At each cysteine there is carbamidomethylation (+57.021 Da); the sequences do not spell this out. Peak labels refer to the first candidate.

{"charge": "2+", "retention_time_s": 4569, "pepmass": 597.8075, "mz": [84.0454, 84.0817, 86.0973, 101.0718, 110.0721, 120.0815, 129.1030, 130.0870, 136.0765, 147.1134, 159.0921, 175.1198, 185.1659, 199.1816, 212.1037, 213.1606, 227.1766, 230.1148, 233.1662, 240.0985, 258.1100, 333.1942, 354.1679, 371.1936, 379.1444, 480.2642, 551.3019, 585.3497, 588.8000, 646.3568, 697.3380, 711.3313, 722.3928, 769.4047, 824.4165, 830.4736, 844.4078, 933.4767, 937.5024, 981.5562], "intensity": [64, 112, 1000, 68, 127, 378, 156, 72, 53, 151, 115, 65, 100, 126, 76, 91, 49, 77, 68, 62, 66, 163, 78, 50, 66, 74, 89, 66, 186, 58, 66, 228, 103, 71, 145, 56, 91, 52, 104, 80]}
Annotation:
147.1134,y1 +K
333.1942,y2 +W
480.2642,y3 +F
551.3019,y4 +A
711.3313,y5 +C
824.4165,y6 +L
937.5024,y7 +L
258.1100,b2 +QE
371.1936,b3 +L
129.1030,y1-H2O
130.0870,y1-NH3
240.0985,b2-H2O
354.1679,b3-NH3
697.3380,b6-H2O
844.4078,b7-H2O
101.0718,a1
230.1148,a2
588.8000,parent-H2O^2+
199.1816,int(LL-CO)
227.1766,int(LL)
379.1444,int(CAF)
84.0454,immonium E-H2O
84.0817,immonium K-NH3
86.0973,immonium L/I
120.0815,immonium F
159.0921,immonium W
Interpretation: QELLCAFWK (almost certain, 99%)
Precursor mass error: +8.5 ppm; Bonds covered: 7 of 8; From protein: Adhesion G protein-coupled receptor E5 (ADGRE5, P48960); Organism: Homo sapiens

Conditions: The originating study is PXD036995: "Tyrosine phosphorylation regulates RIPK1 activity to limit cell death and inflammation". The sample originates from Homo sapiens. The sample: strain: HEK293T; material: cells; genotype: overexpression of Flag-tagged human RIPK1; treatment: anti-Flag pull-down of Flag-RIPK1; extract: anti-Flag immunoprecipitate, in-gel tryptic digest. Proteolytic enzyme: trypsin. The spectra come from Orbitrap Fusion, and fragmentation was by HCD.